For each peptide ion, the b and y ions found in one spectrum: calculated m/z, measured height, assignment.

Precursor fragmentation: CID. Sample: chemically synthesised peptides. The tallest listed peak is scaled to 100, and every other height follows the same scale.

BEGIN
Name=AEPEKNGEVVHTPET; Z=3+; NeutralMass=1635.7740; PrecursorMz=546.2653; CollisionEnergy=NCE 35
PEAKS
201.087;9% <b2>
249.108;1% <y2>
278.142;1% <b5++>
298.140;1% <b3>
335.164;1% <b6++>
342.172;1% <y6++>
346.161;1% <y3>
363.674;1% <b7++>
391.706;1% <y7++>
427.182;1% <b4>
428.196;1% <b8++>
447.209;1% <y4>
456.227;1% <y8++>
477.730;3% <b9++>
484.738;1% <y9++>
555.277;1% <b5>
584.267;1% <y5>
595.794;1% <b11++>
605.807;1% <y11++>
646.318;1% <b12++>
669.320;1% <b6>
670.328;1% <y12++>
683.336;1% <y6>
694.844;1% <b13++>
718.854;100% <y13++>
726.342;1% <b7>
759.365;15% <b14++>
782.404;1% <y7>
783.376;1% <y14++>
855.384;1% <b8>
911.447;1% <y8>
954.453;1% <b9>
968.468;1% <y9>
1053.521;1% <b10>
1082.511;1% <y10>
1190.580;1% <b11>
1210.606;1% <y11>
END

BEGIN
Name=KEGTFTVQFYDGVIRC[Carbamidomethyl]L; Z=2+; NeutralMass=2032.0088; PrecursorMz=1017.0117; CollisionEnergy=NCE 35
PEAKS
292.133;1% <y2>
315.166;1% <b3>
416.214;2% <b4>
446.232;1% <b8++>
448.234;9% <y3>
498.253;1% <y8++>
561.318;12% <y4>
563.282;11% <b5>
601.298;1% <b10++>
660.386;5% <y5>
664.330;4% <b6>
685.350;2% <y11++>
687.322;2% <b12++>
717.408;100% <y6>
763.398;13% <b7>
793.398;3% <b14++>
809.408;1% <y13++>
832.435;16% <y7>
871.449;16% <b15++>
888.443;2% <y15++>
891.457;8% <b8>
951.464;13% <b16++>
995.498;24% <y8>
1038.526;4% <b9>
1142.566;30% <y9>
1201.589;6% <b10>
1270.625;34% <y10>
1316.616;59% <b11>
1369.693;20% <y11>
1373.637;2% <b12>
1470.741;19% <y12>
1472.706;6% <b13>
1585.790;6% <b14>
1617.809;6% <y13>
1718.857;2% <y14>
1741.891;1% <b15>
1775.879;9% <y15>
1904.921;4% <y16>
END

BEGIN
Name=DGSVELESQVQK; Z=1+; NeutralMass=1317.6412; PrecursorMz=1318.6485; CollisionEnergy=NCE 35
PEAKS
374.240;5% <y3>
488.199;9% <b5>
502.298;16% <y4>
589.330;100% <y5>
601.283;10% <b6>
718.373;25% <y6>
730.325;36% <b7>
817.357;24% <b8>
831.457;55% <y7>
945.416;36% <b9>
960.500;20% <y8>
1044.484;55% <b10>
1059.568;6% <y9>
1146.600;7% <y10>
1172.543;2% <b11>
1203.622;48% <y11>
END